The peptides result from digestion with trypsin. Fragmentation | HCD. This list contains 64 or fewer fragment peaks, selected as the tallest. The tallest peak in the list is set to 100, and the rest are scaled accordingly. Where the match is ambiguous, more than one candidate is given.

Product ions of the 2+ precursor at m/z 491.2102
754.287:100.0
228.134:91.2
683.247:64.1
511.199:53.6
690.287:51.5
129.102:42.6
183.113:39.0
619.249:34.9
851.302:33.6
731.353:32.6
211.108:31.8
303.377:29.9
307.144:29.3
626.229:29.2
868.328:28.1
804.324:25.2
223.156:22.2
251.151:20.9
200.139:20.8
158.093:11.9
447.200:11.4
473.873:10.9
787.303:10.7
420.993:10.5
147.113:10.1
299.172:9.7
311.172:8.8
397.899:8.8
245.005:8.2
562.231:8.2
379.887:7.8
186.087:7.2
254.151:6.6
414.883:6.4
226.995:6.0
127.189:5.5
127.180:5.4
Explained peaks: 129.10 y1-H2O; 147.11 y1; 158.09 internal-NA-CO; 186.09 internal-NA; 200.14 a2; 211.11 b2-NH3; 228.13 b2; 299.17 b3; 307.14 y2; 447.20 y4-CH4SO; 511.20 y4; 562.23 y5-CH4SO; 619.25 y6-CH4SO; 626.23 y5; 683.25 y6; 690.29 y7-CH4SO; 754.29 y7; 851.30 y8-NH3; 868.33 y8
First choice: LNAGN[Deamidated]GM[Oxidation]C[Carbamidomethyl]K 50%; or INAGN[Deamidated]GM[Oxidation]C[Carbamidomethyl]K 50%
I/L variants: identical fragment masses.